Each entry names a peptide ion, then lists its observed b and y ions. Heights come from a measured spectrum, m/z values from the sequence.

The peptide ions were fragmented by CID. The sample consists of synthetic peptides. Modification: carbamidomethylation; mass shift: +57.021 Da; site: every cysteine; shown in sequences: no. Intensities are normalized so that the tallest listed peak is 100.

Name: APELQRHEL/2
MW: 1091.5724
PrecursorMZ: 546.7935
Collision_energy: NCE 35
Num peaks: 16
169.097 3 b2
298.140 7 b3
341.685 1 y5(2+)
398.203 12 y3
411.224 4 b4
416.725 19 b7(2+)
462.749 16 y7(2+)
481.246 100 b8(2+)
511.275 61 y8(2+)
539.282 2 b5
554.305 9 y4
682.363 18 y5
695.383 9 b6
795.447 18 y6
832.442 14 b7
924.490 11 y7

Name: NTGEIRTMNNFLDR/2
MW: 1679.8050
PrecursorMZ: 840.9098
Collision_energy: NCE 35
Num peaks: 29
273.119 4 b3
290.146 4 y2
402.162 5 b4
403.230 5 y3
452.221 2 b8(2+)
515.246 7 b5
550.298 23 y4
566.264 5 b10(2+)
583.790 4 y9(2+)
639.798 5 b11(2+)
640.332 100 y10(2+)
664.341 5 y5
671.347 9 b6
696.340 7 b12(2+)
704.854 5 y11(2+)
733.364 11 y12(2+)
753.854 4 b13(2+)
772.395 5 b7
778.384 16 y6
783.888 12 y13(2+)
903.435 5 b8
909.425 7 y7
1010.472 21 y8
1017.478 5 b9
1131.521 9 b10
1278.590 9 b11
1279.658 5 y10
1391.674 7 b12
1506.701 66 b13

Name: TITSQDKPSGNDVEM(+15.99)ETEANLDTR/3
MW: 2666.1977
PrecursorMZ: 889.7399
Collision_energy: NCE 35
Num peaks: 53
276.167 26 y2
316.187 3 b3
391.194 25 y3
403.219 1 b4
460.228 2 y8(2+)
504.278 18 y4
531.277 5 b5
565.278 2 b11(2+)
598.267 14 y10(2+)
618.321 64 y5
622.791 13 b12(2+)
646.304 15 b6
662.788 19 y11(2+)
672.326 14 b13(2+)
689.358 100 y6
712.322 6 y12(2+)
736.847 14 b14(2+)
769.836 4 y13(2+)
774.399 25 b7
810.365 23 b15(2+)
818.400 91 y7
826.857 5 y14(2+)
855.368 9 y15(2+)
871.452 13 b8
874.886 39 b16(2+)
898.884 4 y16(2+)
919.448 65 y8
925.410 23 b17(2+)
947.410 42 y17(2+)
958.484 11 b9
989.931 39 b18(2+)
1011.458 18 y18(2+)
1015.505 4 b10
1025.449 31 b19(2+)
1048.491 34 y9
1068.971 26 y19(2+)
1082.471 25 b20(2+)
1129.548 19 b11
1133.000 5 y20(2+)
1139.013 58 b21(2+)
1176.516 28 y21(2+)
1195.526 29 y10
1196.526 48 b22(2+)
1227.040 95 y22(2+)
1244.575 11 b12
1247.050 8 b23(2+)
1324.568 25 y11
1343.644 28 b13
1423.637 3 y12
1472.686 13 b14
1538.664 1 y13
1619.722 3 b15
1748.764 2 b16

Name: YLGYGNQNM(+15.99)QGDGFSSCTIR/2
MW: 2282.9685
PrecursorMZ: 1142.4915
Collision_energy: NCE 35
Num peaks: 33
389.251 6 y3
549.281 15 y4
550.245 4 y10(2+)
554.261 2 b5
614.275 1 y11(2+)
636.313 26 y5
668.304 5 b6
687.792 3 y12(2+)
723.345 47 y6
796.362 5 b7
865.865 2 y15(2+)
870.414 13 y7
894.375 21 y16(2+)
910.405 6 b8
927.435 76 y8
975.907 15 y17(2+)
1004.418 100 y18(2+)
1042.462 26 y9
1057.441 9 b9
1060.960 3 y19(2+)
1099.484 48 y10
1185.499 6 b10
1227.542 22 y11
1242.521 4 b11
1357.548 28 b12
1374.578 12 y12
1414.569 3 b13
1488.621 18 y13
1561.638 5 b14
1616.679 8 y14
1648.670 3 b15
1730.722 4 y15
1787.744 6 y16

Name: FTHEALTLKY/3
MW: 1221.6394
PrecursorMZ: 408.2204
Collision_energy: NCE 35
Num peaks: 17
182.081 43 y1
249.123 5 b2
262.658 29 y4(2+)
293.635 19 b5(2+)
310.176 14 y2
319.200 14 y5(2+)
350.177 24 b6(2+)
386.182 14 b3
400.701 10 b7(2+)
423.260 33 y3
487.769 10 y8(2+)
521.290 14 b9(2+)
524.308 100 y4
538.293 38 y9(2+)
586.262 24 b5
637.392 10 y5
699.346 14 b6